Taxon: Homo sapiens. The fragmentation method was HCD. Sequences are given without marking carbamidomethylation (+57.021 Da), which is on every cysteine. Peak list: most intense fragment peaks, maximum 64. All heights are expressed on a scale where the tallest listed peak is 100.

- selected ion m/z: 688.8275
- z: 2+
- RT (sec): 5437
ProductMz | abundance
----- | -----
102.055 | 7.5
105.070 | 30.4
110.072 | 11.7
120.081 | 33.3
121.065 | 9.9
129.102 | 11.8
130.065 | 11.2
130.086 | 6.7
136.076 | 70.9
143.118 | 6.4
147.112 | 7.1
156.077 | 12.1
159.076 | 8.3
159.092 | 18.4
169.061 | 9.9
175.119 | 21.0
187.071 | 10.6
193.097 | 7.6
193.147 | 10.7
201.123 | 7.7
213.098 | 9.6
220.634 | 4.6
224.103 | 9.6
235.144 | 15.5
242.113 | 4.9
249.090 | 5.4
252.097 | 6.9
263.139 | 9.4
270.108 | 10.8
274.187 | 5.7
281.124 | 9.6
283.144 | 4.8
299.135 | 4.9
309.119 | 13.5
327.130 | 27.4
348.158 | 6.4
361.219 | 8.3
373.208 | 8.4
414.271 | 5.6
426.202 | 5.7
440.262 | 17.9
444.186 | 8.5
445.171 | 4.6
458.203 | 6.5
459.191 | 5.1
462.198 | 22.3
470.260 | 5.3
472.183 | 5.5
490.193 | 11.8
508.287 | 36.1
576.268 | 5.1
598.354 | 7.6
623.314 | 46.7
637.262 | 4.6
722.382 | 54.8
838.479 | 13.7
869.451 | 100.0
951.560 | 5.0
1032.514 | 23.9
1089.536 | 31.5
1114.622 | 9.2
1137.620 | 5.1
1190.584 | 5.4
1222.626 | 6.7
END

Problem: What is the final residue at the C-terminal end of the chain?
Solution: Arginine (R)

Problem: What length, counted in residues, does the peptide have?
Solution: 12 residues in total.

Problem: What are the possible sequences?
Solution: EGTGYFVDFSVR [confident]

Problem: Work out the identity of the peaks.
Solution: y7 = 869.451 | imm Y = 136.076 | y6 = 722.382 | y5 = 623.314 | y4 = 508.287 | imm F = 120.081 | y9 = 1089.536 | b4-H2O = 327.130 | y8 = 1032.514 | y1 = 175.119 | b5-H2O = 490.193 | b3-H2O = 270.108 | b2 = 187.071 | b2-H2O = 169.061 | a2 = 159.076 | y3 = 361.219 | a1 = 102.055 | y2 = 274.187 | y10 = 1190.584 | b6-H2O = 637.262

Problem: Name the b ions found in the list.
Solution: b2.

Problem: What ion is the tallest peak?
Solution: Assignment for m/z 869.451: y7, i.e. the last 7 residues (FVDFSVR), charge 1+.